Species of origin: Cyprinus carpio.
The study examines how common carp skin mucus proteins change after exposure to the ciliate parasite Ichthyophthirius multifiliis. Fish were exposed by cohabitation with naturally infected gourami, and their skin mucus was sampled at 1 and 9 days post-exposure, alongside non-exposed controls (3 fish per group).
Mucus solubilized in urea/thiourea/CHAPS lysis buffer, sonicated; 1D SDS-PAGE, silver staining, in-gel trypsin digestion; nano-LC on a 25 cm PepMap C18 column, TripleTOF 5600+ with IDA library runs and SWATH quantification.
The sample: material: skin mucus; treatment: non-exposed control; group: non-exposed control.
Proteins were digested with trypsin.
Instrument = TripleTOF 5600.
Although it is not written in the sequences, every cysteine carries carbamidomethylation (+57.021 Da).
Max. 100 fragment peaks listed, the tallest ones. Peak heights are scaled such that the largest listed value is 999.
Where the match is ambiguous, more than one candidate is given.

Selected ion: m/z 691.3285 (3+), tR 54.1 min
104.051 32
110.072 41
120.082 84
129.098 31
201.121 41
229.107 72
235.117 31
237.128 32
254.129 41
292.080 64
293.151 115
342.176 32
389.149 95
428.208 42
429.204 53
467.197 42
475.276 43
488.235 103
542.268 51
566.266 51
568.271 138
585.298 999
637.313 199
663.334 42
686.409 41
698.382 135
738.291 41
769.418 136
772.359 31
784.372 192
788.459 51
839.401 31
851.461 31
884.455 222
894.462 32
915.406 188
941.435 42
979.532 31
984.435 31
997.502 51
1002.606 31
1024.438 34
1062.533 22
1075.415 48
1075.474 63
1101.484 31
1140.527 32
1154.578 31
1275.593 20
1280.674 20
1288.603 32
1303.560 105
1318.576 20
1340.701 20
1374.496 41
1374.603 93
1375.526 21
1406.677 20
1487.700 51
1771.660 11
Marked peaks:
m/z 585.298: y5
m/z 293.151: y5^2+
m/z 698.382: y6 +I
m/z 769.418: y7 +A
m/z 884.455: y8 +D
m/z 1288.603: y11 +MCL
m/z 467.197: b5
m/z 566.266: b6 +V
m/z 637.313: b7 +A
m/z 784.372: b8 +F
m/z 915.406: b9 +M
m/z 1303.560: b12 +CLD
m/z 1374.603: b13 +A
m/z 1487.700: b14 +I
m/z 568.271: y5-NH3
m/z 979.532: y9-H2O
m/z 1140.527: y10-NH3
m/z 254.129: a3
m/z 292.080: MC internal
m/z 389.149: CLD internal
m/z 104.051: Imm-M
m/z 110.072: Imm-H
m/z 120.082: Imm-F
Proposed sequence: SGHGQVAFMCLDAIPPSER (confident, 99%)
Formula: C88H138N26O28S2; Matched intensity: 69%; Observed mass: 2070.964 Da